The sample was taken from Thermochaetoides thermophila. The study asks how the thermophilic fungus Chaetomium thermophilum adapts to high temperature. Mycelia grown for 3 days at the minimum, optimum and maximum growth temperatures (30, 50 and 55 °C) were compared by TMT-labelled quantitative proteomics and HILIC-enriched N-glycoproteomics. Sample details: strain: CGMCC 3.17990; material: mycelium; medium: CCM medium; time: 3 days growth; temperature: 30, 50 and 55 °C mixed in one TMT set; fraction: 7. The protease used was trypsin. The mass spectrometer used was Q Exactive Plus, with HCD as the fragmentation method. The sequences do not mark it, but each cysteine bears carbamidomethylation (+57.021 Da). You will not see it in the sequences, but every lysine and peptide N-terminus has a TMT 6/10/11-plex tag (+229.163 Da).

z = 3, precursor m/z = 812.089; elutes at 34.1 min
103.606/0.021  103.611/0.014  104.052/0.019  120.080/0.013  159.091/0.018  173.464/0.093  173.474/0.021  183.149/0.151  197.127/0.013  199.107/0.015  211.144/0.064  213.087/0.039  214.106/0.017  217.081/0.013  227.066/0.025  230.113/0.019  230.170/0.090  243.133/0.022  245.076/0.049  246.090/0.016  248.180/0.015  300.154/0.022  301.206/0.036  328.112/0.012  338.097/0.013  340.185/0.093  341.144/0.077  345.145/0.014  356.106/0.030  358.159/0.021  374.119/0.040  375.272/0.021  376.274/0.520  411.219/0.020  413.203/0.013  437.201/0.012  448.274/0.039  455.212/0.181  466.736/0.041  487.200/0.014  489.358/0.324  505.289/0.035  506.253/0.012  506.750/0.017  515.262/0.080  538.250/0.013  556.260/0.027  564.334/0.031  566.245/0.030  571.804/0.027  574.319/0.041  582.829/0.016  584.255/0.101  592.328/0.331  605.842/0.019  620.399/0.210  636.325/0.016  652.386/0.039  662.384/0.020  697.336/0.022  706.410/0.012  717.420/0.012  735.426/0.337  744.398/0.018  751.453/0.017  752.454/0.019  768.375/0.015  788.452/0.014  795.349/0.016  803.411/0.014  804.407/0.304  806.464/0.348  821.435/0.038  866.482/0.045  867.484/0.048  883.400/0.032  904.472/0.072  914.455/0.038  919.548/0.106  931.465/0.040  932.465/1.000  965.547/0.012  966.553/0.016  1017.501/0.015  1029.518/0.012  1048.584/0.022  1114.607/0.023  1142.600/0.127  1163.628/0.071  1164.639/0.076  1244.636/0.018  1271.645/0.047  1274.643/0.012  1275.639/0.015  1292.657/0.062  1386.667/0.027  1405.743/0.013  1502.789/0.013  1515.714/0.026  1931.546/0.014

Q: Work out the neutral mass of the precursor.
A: 2433.245 Da, obtained as 3 × (m/z − 1.00728).

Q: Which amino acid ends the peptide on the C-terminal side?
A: Lysine, written K.

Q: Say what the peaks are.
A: 104.052 [immonium M], 120.080 [immonium F], 183.149 [PI-28 internal], 211.144 [PI internal], 213.087 [PD internal], 217.081 [ED-28 internal], 227.066 [ED-18 internal], 230.170 [intact tag], 243.133 [IE internal], 245.076 [ED internal], 300.154 [LAD internal], 301.206 [b1], 340.185 [PIE internal], 341.144 [PDQ internal], 356.106 [EDE-18 internal], 358.159 [IED internal], 374.119 [EDE internal], 376.274 [y1], 448.274 [b2], 455.212 [PIED internal], 487.200 [IEDE internal], 489.358 [y2], 564.334 [a4], 574.319 [b4-18], 584.255 [PIEDE internal], 592.328 [b4], 620.399 [y3], 697.336 [PIEDEL internal], 717.420 [y4-18], 735.426 [y4], 788.452 [y5-18], 804.407 [b6], 806.464 [y5], 904.472 [a7], 914.455 [b7-18], 919.548 [y6], 932.465 [b7], 1029.518 [b8], 1048.584 [y7], 1114.607 [a9], 1142.600 [b9], 1271.645 [b10], 1274.643 [y9-18], 1275.639 [y9-17], 1292.657 [y9], 1386.667 [b11], 1405.743 [y10], 1502.789 [y11], 1515.714 [b12]

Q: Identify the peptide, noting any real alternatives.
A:
#1 AFGSPDQPIEDELADMIK (secure, 99%)

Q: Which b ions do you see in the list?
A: b1, b2, b4, b6, b7, b8, b9, b10, b11 and b12.